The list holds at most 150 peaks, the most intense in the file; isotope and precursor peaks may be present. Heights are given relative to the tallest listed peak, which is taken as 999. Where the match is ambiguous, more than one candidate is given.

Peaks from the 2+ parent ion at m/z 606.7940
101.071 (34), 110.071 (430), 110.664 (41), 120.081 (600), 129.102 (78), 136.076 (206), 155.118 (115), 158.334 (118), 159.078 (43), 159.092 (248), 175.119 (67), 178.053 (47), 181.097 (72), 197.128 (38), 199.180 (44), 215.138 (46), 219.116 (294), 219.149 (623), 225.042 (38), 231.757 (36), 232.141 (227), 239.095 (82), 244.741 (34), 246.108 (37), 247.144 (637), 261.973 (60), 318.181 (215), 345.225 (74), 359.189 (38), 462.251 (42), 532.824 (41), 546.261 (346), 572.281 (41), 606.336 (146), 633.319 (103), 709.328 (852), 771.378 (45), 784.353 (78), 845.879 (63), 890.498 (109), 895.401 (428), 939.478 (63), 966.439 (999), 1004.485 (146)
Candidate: VFAWYQADGR
Certainty: near certain, 99%
Modifications: none
Elemental formula: C57H77N15O15
Monoisotopic mass: 1211.5724 Da
Protein: N-methyl-L-tryptophan oxidase (solA, P58523)
Residues: 219-228
Marked peaks: y1 at 175.119, y2 at 232.141, y5 at 546.261, y6 at 709.328, y7 at 895.401, y8 at 966.439, b2 at 247.144, b3 at 318.181, a2 at 219.149, imm Q at 101.071, imm F at 120.081, imm Y at 136.076, imm W at 159.092

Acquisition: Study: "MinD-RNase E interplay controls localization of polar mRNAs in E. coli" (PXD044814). The sample was prepared from Escherichia coli. Minicells purified and lysed; anti-GFP pull-down of MS2-GFP-bound mRNA-protein complexes; on-bead trypsin digestion, C18 stage tips; nano-UPLC (Easy-nLC1000) 240-min gradient on Q Exactive Plus, HCD; MaxQuant/Perseus analysis. Recorded for this sample: strain: chi1488 (minicell-producing); material: minicells (cell poles); extract: anti-GFP pull-down of MS2-GFP-bound RNA, on-bead tryptic digest. Protease for the digest: trypsin. The instrument was Q Exactive Plus. Peaks come from MaxQuant's processed lists, in which most multiply charged fragments are given as 1+.